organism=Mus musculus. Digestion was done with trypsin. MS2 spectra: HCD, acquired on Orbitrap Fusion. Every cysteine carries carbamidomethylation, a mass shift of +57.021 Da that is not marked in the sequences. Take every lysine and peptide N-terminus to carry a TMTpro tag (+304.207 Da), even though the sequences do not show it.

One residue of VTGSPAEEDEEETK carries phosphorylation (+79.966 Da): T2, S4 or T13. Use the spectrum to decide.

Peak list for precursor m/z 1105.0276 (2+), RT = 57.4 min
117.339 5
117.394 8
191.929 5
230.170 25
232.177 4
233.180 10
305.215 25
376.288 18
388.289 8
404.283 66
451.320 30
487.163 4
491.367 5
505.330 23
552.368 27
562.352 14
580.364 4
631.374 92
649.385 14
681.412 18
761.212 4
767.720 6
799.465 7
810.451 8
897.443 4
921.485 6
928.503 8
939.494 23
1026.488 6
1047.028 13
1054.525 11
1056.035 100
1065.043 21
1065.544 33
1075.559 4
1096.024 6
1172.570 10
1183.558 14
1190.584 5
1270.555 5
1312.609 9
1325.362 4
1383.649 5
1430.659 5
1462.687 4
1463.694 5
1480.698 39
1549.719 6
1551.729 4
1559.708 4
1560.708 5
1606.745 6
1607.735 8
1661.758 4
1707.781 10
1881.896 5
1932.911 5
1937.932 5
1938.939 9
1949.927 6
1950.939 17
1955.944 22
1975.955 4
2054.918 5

Position of the modification: S4. Written out: VTGS[+79.9663]PAEEDEEETK. Checked against b2 at 505.330 and b3 at 562.352: S4 fits, no fit for T2. A modification at S4 accounts for y2 at 552.368, y5 at 939.494 and y10 at 1480.698, whereas one at T13 does not.

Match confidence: secure
Labelled peaks: intact tag at 305.22, a1 at 376.29, b1 at 404.28, y1 at 451.32, b2 at 505.33, y2 at 552.37, b3 at 562.35, b4-H3PO4 at 631.37, y3 at 681.41, b6-H3PO4 at 799.47, y4 at 810.45, b6 at 897.44, y5-H2O at 921.49, b7-H3PO4 at 928.50, y5 at 939.49, b7 at 1026.49, y6 at 1054.53, precursor-H3PO4++ at 1056.04, precursor-H2O++ at 1096.02, b9-H3PO4 at 1172.57, y7 at 1183.56, b9 at 1270.56, y8 at 1312.61, y9 at 1383.65, b11-H3PO4 at 1430.66, y10-H2O at 1462.69, y10-H2O iso1 at 1463.69, y10 at 1480.70, y11-H3PO4 at 1549.72, b12-H3PO4 at 1559.71, b12-H3PO4 iso1 at 1560.71, y12-H3PO4 at 1606.75, y12-H3PO4 iso1 at 1607.74, y13-H3PO4 at 1707.78